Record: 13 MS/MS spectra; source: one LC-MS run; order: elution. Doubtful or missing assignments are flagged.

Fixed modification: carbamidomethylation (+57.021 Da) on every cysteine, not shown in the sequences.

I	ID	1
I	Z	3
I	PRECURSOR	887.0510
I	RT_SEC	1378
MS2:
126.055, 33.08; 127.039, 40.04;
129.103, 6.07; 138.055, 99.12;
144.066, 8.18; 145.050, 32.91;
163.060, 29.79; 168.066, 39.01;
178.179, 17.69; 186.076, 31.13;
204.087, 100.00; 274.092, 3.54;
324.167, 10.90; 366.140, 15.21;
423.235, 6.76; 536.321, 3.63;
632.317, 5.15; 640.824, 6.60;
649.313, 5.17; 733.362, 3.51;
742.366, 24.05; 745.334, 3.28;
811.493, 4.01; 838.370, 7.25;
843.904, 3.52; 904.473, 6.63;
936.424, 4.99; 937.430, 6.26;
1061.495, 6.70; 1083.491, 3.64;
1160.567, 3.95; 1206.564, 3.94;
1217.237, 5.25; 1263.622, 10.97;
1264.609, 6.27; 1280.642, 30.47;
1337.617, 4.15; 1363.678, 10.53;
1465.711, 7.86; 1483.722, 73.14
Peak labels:
- 745.334: y6
- 324.167: b3
- 423.235: b4
- 536.321: b5
- 129.103: y1-18
- 138.055: oxonium HexNAc fragment
- 144.066: oxonium HexNAc fragment
- 168.066: oxonium HexNAc-2H2O
- 186.076: oxonium HexNAc-H2O
- 204.087: oxonium HexNAc
- 366.140: oxonium HexHexNAc
- 640.824: Y0^2+
- 742.366: Y1^2+
- 843.904: Y2^2+
- 1280.642: Y0
- 1483.722: Y1
Rank 1: VSHVLNDTHMK with an N-glycan of about 1378 Da, composition not settled [probable]

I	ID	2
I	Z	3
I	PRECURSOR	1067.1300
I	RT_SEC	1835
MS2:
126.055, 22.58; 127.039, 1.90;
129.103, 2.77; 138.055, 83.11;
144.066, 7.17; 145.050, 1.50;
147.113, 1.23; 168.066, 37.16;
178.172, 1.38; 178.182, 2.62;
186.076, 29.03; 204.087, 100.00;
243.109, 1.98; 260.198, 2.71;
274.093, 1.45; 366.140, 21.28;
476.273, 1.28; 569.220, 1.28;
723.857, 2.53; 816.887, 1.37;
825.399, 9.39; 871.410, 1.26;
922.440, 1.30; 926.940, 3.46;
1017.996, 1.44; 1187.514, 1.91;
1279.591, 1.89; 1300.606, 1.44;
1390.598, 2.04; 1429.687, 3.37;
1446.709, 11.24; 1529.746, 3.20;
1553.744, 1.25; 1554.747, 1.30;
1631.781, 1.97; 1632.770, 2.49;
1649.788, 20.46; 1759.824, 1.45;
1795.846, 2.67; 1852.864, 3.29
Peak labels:
- 147.113: y1
- 260.198: y2
- 476.273: y4
- 243.109: b2
- 1187.514: b10
- 1300.606: b11
- 129.103: y1-18
- 138.055: oxonium HexNAc fragment
- 144.066: oxonium HexNAc fragment
- 168.066: oxonium HexNAc-2H2O
- 186.076: oxonium HexNAc-H2O
- 204.087: oxonium HexNAc
- 366.140: oxonium HexHexNAc
- 723.857: Y0^2+
- 825.399: Y1^2+
- 926.940: Y2^2+
- 1446.709: Y0
- 1649.788: Y1
- 1795.846: Y1+Fuc
- 1852.864: Y2
Rank 1: NQKDEINETDLK carrying about 1753 Da of N-glycan of unsettled composition [probable]

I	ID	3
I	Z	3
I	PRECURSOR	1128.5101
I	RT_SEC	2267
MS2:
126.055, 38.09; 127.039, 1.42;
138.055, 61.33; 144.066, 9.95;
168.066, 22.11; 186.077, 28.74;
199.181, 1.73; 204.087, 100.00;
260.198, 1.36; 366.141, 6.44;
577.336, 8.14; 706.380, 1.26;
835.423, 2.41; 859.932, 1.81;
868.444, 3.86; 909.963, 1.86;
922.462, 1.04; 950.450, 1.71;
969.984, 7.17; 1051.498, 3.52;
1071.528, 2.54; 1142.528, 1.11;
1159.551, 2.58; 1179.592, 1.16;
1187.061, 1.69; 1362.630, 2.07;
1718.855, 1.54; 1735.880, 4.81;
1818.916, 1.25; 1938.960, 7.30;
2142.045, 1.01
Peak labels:
- 260.198: y2
- 577.336: y5
- 706.380: y6
- 835.423: y7
- 950.450: y8
- 1051.498: y9
- 1179.592: y10
- 1159.551: b10
- 1142.528: b10-17
- 199.181: a2
- 138.055: oxonium HexNAc fragment
- 144.066: oxonium HexNAc fragment
- 168.066: oxonium HexNAc-2H2O
- 186.077: oxonium HexNAc-H2O
- 204.087: oxonium HexNAc
- 366.141: oxonium HexHexNAc
- 868.444: Y0^2+
- 969.984: Y1^2+
- 1071.528: Y2^2+
- 1735.880: Y0
- 1938.960: Y1
- 2142.045: Y2
Rank 1: IISENKTDEEPGYIK plus an N-glycan near 1648 Da; its composition is open [probable]

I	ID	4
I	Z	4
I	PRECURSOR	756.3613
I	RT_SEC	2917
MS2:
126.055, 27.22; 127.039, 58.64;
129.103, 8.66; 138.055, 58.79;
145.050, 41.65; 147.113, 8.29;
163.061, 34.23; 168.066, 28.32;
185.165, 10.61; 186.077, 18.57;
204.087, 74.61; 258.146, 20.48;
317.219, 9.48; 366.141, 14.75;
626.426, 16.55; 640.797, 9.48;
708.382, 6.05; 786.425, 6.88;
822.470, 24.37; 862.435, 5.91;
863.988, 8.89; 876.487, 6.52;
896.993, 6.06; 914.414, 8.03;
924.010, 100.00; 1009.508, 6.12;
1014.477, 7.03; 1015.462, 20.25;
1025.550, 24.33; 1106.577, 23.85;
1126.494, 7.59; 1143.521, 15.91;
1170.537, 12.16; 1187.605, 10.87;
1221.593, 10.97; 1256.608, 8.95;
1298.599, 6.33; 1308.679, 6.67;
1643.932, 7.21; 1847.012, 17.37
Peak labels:
- 147.113: y1
- 317.219: y3
- 626.426: y6
- 129.103: y1-18
- 138.055: oxonium HexNAc fragment
- 168.066: oxonium HexNAc-2H2O
- 186.077: oxonium HexNAc-H2O
- 204.087: oxonium HexNAc
- 366.141: oxonium HexHexNAc
- 822.470: Y0^2+
- 924.010: Y1^2+
- 1025.550: Y2^2+
- 1106.577: Y3^2+
- 1187.605: Y4^2+
- 1643.932: Y0
- 1847.012: Y1
Rank 1: KFHVN[Glycan:HexNAc2Hex6]YTQPLVAVK [probable]

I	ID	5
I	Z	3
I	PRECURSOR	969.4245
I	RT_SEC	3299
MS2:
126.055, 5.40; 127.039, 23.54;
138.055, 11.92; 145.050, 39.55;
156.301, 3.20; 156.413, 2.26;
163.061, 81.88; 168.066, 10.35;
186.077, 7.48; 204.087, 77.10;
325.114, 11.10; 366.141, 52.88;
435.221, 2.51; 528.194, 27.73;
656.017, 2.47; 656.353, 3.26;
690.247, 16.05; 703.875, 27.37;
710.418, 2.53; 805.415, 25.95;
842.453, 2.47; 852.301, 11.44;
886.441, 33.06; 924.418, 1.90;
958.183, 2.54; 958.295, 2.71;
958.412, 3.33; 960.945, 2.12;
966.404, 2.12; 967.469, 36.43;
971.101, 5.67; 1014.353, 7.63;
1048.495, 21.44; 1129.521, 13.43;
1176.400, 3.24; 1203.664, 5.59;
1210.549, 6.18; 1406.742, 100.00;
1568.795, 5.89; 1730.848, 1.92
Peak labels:
- 435.221: y4
- 656.353: b6
- 138.055: oxonium HexNAc fragment
- 168.066: oxonium HexNAc-2H2O
- 186.077: oxonium HexNAc-H2O
- 204.087: oxonium HexNAc
- 366.141: oxonium HexHexNAc
- 528.194: oxonium Hex2HexNAc
- 703.875: Y1^2+
- 805.415: Y2^2+
- 886.441: Y3^2+
- 967.469: Y4^2+
- 1048.495: Y5^2+
- 1203.664: Y0
- 1406.742: Y1
Rank 1: SLEVLN[Glycan:HexNAc2Hex8]LSSNK [probable]

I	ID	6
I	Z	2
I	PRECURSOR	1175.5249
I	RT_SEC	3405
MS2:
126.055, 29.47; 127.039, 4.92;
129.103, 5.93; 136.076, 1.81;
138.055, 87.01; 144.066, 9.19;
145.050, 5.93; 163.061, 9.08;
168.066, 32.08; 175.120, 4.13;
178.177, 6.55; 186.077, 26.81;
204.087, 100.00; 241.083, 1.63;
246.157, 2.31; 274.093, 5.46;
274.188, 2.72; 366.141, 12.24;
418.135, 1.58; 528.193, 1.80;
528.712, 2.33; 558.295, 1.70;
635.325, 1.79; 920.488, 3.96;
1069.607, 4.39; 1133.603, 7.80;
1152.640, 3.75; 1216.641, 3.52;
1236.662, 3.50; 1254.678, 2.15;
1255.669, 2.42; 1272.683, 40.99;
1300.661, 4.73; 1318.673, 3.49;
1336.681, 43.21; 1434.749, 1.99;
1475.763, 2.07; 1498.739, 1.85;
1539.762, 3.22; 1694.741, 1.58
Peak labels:
- 175.120: y1
- 246.157: y2
- 635.325: y5
- 920.488: y8
- 138.055: oxonium HexNAc fragment
- 144.066: oxonium HexNAc fragment
- 168.066: oxonium HexNAc-2H2O
- 186.077: oxonium HexNAc-H2O
- 204.087: oxonium HexNAc
- 366.141: oxonium HexHexNAc
- 528.193: oxonium Hex2HexNAc
- 1133.603: Y0
- 1336.681: Y1
- 1539.762: Y2
Rank 1: NVTALLM[Oxidation]EAR plus an N-glycan near 1216 Da; its composition is open [probable]

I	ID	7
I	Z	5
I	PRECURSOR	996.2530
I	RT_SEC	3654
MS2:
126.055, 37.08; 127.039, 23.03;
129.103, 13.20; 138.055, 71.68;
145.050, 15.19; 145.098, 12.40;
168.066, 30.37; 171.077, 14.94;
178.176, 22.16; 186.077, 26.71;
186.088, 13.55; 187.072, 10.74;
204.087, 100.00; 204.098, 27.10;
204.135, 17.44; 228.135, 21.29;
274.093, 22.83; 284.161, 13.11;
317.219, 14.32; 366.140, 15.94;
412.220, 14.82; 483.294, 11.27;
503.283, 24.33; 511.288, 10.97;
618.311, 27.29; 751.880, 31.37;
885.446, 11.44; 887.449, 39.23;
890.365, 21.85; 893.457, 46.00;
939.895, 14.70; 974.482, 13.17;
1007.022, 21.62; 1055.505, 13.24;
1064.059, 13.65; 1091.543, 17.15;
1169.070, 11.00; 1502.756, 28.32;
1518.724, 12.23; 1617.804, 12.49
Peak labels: -
Rank 1: unassigned

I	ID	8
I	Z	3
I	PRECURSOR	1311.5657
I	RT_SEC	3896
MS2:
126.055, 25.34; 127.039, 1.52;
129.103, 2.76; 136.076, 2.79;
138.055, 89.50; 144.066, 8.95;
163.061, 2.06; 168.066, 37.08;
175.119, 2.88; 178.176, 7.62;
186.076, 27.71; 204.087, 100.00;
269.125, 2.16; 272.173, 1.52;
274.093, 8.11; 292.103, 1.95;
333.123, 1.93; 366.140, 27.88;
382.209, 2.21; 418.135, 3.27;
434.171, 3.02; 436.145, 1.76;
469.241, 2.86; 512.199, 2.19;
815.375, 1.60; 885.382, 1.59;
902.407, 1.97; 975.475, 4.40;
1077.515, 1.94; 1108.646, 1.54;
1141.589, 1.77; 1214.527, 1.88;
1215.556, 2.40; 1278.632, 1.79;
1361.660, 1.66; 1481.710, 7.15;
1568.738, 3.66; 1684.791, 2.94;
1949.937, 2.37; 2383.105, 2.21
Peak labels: -
Rank 1: no peptide assigned

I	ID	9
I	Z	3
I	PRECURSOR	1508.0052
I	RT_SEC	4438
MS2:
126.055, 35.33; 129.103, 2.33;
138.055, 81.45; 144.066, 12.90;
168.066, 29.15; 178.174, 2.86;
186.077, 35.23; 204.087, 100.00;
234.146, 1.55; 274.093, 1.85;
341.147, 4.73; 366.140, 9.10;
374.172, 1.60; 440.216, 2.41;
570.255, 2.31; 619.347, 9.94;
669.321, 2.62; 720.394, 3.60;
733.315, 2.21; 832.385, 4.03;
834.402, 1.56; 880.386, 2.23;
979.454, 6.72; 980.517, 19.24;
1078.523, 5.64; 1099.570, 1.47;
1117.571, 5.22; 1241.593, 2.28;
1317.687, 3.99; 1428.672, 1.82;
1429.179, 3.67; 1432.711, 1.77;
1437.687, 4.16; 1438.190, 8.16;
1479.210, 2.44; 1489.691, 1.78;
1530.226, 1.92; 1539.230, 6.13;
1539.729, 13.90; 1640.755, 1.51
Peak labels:
- 619.347: y5
- 720.394: y6
- 980.517: y8
- 1117.571: y9
- 1317.687: y11
- 1432.711: y12
- 440.216: b5
- 669.321: b7
- 832.385: b8
- 979.454: b9
- 1078.523: b10
- 1241.593: b11
- 129.103: y1-18
- 138.055: oxonium HexNAc fragment
- 144.066: oxonium HexNAc fragment
- 168.066: oxonium HexNAc-2H2O
- 186.077: oxonium HexNAc-H2O
- 204.087: oxonium HexNAc
- 366.140: oxonium HexHexNAc
- 1437.687: Y0^2+
- 1539.230: Y1^2+
- 1640.755: Y2^2+
- 341.147: PGAD internal
- 374.172: PFE internal
- 570.255: PGADTQ internal
- 1438.190: Y0^2+ M+1
- 1539.729: Y1^2+ M+1
Rank 1: VPGADTQYFVYSNDSIHPYTPFEVK plus an N-glycan near 1648 Da; its composition is open [probable]

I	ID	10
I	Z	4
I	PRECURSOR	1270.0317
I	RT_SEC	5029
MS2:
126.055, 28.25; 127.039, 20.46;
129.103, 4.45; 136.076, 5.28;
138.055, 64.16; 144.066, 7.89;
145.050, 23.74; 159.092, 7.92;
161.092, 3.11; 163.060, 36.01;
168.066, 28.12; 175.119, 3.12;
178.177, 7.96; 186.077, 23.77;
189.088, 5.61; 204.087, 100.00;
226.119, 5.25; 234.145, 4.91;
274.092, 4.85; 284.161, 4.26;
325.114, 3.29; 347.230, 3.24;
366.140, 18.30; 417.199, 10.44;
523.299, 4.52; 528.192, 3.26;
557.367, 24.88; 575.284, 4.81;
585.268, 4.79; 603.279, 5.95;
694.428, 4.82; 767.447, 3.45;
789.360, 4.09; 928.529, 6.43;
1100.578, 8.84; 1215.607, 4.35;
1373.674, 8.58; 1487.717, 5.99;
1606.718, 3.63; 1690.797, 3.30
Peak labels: -
Rank 1: unassigned

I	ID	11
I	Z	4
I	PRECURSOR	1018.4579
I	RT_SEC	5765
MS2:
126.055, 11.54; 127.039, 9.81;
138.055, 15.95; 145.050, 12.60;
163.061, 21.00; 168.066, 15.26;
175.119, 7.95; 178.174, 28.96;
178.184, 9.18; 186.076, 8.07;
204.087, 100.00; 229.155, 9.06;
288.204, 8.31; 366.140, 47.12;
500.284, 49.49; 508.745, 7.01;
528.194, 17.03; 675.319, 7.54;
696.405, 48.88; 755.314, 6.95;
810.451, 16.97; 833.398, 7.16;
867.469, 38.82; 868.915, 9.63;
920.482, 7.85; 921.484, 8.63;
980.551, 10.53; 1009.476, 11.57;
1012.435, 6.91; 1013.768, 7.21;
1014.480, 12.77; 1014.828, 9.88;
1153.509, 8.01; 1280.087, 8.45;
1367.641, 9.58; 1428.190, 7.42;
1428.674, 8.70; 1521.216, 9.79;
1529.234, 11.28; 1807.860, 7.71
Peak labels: -
Rank 1: unknown

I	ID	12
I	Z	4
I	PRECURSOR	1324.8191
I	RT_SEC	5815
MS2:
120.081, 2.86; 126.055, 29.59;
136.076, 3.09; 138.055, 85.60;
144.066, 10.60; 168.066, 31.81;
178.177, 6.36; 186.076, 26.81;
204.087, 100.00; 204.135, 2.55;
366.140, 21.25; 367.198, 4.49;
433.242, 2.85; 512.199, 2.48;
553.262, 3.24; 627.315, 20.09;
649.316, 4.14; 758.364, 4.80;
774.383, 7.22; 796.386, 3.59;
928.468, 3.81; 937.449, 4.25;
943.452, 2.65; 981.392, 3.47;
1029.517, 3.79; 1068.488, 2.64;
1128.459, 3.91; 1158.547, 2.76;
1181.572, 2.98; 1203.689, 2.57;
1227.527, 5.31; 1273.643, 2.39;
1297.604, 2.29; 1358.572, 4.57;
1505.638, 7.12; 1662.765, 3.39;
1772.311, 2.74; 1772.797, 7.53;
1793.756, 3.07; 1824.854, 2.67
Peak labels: -
Rank 1: no confident match

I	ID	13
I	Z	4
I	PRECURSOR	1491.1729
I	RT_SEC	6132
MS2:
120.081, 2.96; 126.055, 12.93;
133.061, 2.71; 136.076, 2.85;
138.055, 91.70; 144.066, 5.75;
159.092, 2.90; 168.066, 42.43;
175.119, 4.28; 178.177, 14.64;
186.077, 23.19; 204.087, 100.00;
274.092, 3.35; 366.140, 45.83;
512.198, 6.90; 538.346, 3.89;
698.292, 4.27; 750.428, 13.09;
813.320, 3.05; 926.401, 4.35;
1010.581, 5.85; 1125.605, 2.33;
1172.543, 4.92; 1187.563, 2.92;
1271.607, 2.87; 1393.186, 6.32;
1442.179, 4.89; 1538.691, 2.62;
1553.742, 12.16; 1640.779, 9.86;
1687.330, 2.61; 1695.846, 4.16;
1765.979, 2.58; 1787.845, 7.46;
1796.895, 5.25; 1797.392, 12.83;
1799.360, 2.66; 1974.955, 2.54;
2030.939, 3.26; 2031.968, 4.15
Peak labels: -
Rank 1: no confident match

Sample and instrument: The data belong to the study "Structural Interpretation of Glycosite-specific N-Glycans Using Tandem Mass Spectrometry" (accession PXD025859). The study develops StrucGP, an algorithm for interpreting site-specific N-glycan structures on intact glycopeptides from tandem mass spectra. Intact glycopeptides from mouse brain, Drosophila cells and a mixture of four standard glycoproteins were analysed, using different combinations of desalting and enrichment columns and exoglycosidase digestions (sialidase, fucosidase, hexosaminidase, galactosidase) to validate the structure assignments. The sample: organism: Mus musculus; material: brain; treatment: untreated; extract: MAX glycopeptide enrichment. Peptides were produced with trypsin as the protease. Spectra were acquired by HCD fragmentation; the instrument was Orbitrap Fusion Lumos.